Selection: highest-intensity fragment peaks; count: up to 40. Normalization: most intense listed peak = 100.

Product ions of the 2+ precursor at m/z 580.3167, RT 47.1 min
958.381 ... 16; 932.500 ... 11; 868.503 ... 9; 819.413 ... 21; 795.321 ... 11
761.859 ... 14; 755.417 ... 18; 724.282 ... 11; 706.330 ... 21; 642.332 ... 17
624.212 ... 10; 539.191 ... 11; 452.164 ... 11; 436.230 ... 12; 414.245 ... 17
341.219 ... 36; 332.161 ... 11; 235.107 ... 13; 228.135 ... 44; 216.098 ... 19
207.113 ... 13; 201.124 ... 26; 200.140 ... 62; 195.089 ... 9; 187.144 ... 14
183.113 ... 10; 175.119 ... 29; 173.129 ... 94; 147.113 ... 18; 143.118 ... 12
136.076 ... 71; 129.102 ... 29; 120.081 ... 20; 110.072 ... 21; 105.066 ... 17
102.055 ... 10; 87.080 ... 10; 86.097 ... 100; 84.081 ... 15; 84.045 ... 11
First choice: NLLLAM[+15.9949]AGNAR
Certainty: fairly confident, 90%
Formula: C48H86N16O15S; Precursor error: +0.8 ppm; Share of listed intensity explained: 40%; Bonds covered: 4 of 10; Protein: ATP synthase O subunit, mitochondrial (Esi_0136_0068, D7FJT6); Protein positions: 201-211; Species: Ectocarpus siliculosus; Stretches of unproven order: N1-L2, A5-A10
Peak labels:
86.097  Imm-L/I
175.119  y1
200.140  a2
228.135  b2
341.219  b3
642.332  y7-CH4SO
706.330  y7
755.417  y8-CH4SO
819.413  y8
868.503  y9-CH4SO
932.500  y9

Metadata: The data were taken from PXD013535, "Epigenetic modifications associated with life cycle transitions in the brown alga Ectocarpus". Organism of origin: Ectocarpus siliculosus. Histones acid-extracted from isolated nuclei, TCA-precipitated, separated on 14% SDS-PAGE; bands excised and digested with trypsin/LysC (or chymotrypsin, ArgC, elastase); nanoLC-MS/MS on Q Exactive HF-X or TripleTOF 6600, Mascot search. Conditions of this sample: strain: Ec32; material: histones from isolated nuclei; extract: acid-extracted histones, SDS-PAGE gel band, protease digest. Proteolytic enzyme: trypsin. Data were collected with HCD fragmentation on Q Exactive HF-X.